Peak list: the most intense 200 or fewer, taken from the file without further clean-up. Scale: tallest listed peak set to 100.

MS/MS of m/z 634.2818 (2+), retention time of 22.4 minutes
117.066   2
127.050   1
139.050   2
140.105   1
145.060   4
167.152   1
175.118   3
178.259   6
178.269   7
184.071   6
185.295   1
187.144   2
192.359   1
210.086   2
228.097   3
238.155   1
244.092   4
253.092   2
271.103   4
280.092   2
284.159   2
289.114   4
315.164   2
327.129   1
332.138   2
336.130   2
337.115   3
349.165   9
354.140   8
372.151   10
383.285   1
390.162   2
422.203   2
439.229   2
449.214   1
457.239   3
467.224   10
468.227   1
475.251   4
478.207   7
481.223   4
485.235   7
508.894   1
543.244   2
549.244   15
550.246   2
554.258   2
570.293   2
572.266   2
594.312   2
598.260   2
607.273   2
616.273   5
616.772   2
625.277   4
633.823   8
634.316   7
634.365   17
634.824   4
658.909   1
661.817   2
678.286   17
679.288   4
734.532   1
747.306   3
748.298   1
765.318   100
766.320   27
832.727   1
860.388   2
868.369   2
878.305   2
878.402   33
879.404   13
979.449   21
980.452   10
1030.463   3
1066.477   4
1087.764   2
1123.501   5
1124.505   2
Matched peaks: 175.118 y1 +R; 349.165 y2 +C(+71.04); 478.207 y3 +E; 549.244 y4 +A; 678.286 y5 +E; 765.318 y6 +S; 878.402 y7 +I; 979.449 y8 +T; 1066.477 y9 +S; 1123.501 y10 +G; 145.060 b2 +GS; 289.114 b4 +GS; 390.162 b5 +T; 332.138 y2-NH3; 747.306 y6-H2O; 748.298 y6-NH3; 860.388 y7-H2O; 481.223 y8-H2O++; 127.050 b2-H2O; 184.071 b3-H2O; 271.103 b4-H2O; 372.151 b5-H2O; 485.235 b6-H2O; 572.266 b7-H2O; 117.066 a2; 625.277 parent-H2O++; 550.246 y4 isotope; 679.288 y5 isotope; 766.320 y6 isotope; 879.404 y7 isotope; 980.452 y8 isotope; 1124.505 y10 isotope
Leading candidate: GSGSTISEAEC(+71.04)R
Chance of being right: 90%
PTMs: propionamide on C11 | Molecular formula: C48H82N16O22S | Calculated mass: 1266.5510 Da | Bond coverage: 10 of 11 | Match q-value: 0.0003 | Order not shown by the fragments: G1-S2

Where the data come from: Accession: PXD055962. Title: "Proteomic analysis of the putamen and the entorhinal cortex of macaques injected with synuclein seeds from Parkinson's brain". Conditions of this sample: organism: Papio (baboon). Protease: trypsin. MS/MS on Orbitrap Fusion Lumos, fragmentation by HCD.